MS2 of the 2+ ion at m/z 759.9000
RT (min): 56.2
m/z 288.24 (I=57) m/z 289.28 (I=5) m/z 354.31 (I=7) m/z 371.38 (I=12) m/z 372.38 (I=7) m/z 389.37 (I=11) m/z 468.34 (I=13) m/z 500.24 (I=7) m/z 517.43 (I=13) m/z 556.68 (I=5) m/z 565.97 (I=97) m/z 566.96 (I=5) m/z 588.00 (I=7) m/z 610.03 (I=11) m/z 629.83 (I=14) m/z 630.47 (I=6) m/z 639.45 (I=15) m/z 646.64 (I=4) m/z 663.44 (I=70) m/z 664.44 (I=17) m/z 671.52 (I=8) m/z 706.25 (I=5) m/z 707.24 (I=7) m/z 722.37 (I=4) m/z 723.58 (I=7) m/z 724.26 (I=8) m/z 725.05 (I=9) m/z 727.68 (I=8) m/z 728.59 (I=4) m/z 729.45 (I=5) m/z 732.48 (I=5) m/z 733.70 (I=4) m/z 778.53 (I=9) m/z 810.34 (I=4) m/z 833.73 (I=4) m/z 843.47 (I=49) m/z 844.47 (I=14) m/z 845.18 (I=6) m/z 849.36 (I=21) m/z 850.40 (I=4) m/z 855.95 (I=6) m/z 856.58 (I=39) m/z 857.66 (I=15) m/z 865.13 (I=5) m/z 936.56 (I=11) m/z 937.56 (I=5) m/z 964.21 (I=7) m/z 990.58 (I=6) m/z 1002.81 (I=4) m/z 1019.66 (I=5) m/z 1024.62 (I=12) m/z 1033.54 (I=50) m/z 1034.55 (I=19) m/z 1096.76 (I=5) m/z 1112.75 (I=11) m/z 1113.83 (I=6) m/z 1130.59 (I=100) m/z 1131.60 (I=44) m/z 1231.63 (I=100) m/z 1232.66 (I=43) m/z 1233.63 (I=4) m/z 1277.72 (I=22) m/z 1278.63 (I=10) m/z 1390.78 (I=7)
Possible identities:
#1 KLFPPSADYPDLR | 99%
Elemental formula: C71H107N17O20; Calculated monoisotopic mass: 1517.7878 Da; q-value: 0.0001; From protein: Creatine kinase S-type, mitochondrial (CKMT2, P11009); Position in protein: 46-58; Taxon: Gallus gallus; Neutral mass: 1517.785 Da; Order taken from the database: P10-D11, L12-R13
Peak annotations: 288.24 is y(2); 500.24 is y(4); 663.44 is y(5); 778.53 is y(6); 849.36 is y(7); 936.56 is y(8); 1033.54 is y(9); 517.43 is y(9)^2+; 1130.59 is y(10); 565.97 is y(10)^2+; 1277.72 is y(11); 639.45 is y(11)^2+; 1390.78 is y(12); 389.37 is b(3); 856.58 is b(8); 1019.66 is b(9); 1231.63 is b(11); 468.34 is b(4)-H2O; 723.58 is b(7)-H2O; 371.38 is b(3)-H2O or b(7)^2+; 664.44 is y(5) M+1; 850.40 is y(7) M+1; 857.66 is b(8) M+1; 937.56 is y(8) M+1; 1034.55 is y(9) M+1; 1131.60 is y(10) M+1; 1232.66 is b(11) M+1; 1278.63 is y(11) M+1

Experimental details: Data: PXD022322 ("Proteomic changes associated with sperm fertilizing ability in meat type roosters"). Organism: Gallus gallus. Recorded for this sample: material: spermatozoa. Enzymatic digestion was performed using trypsin. Acquisition instrument: LTQ Orbitrap Velos. Fragment m/z values are accurate only to about 0.5.